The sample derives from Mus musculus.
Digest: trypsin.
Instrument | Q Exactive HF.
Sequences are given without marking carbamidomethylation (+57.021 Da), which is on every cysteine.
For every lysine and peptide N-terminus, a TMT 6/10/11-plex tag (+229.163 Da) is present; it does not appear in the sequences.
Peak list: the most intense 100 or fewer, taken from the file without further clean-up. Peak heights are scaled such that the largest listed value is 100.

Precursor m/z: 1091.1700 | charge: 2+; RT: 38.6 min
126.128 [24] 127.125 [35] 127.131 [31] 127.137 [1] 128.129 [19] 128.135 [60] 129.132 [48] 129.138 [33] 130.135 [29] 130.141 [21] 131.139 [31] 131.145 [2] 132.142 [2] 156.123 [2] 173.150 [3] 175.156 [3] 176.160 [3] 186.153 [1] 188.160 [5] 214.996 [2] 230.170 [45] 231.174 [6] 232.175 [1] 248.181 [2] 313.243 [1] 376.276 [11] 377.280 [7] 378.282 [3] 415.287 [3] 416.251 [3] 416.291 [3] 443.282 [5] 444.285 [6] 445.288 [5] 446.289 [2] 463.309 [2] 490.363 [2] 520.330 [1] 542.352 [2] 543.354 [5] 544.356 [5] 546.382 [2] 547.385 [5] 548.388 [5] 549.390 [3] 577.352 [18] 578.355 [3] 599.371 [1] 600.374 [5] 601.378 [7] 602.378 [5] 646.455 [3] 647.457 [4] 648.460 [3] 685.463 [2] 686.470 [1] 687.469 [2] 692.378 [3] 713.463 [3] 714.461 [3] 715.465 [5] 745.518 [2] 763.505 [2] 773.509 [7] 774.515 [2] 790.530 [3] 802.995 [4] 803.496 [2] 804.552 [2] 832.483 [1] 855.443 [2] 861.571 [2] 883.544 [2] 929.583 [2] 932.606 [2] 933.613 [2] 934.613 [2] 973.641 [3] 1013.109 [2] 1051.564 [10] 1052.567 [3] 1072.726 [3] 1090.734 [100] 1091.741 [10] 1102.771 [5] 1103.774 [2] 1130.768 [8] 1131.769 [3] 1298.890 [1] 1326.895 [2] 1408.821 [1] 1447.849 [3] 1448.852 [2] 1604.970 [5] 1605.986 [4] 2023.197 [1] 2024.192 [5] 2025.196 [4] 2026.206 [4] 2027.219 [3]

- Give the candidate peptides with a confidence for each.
  WKKPVYDGGSK, 0.99

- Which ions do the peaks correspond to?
  126.128 [reporter], 127.125 [reporter], 127.131 [reporter], 127.137 [reporter], 128.129 [reporter], 128.135 [reporter], 129.132 [reporter], 129.138 [reporter], 130.135 [reporter], 130.141 [reporter], 131.139 [reporter], 131.145 [reporter], 132.142 [reporter 13C], 230.170 [cleaved tag], 231.174 [cleaved tag 13C], 232.175 [cleaved tag 13C2], 376.276 [y1], 416.251 [b1], 463.309 [y2], 520.330 [y3], 577.352 [y4], 578.355 [y4 13C], 692.378 [y5], 745.518 [a2], 773.509 [b2], 774.515 [b2 13C], 802.995 [b7^2], 803.496 [b7^2 13C], 855.443 [y6], 883.544 [y10^2], 1051.564 [y8], 1052.567 [y8 13C], 1102.771 [a3], 1103.774 [a3 13C], 1130.768 [b3], 1131.769 [b3 13C], 1298.890 [a5], 1326.895 [b5], 1408.821 [y9], 1604.970 [b7], 1605.986 [b7 13C]

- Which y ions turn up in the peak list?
  y1, y2, y3, y4, y5, y6, y8, y9 and y10.

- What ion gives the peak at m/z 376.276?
  Peak m/z 376.276 -> y1: the last residue (K), charge 1+.

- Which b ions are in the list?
  b1, b2, b3, b5 and b7.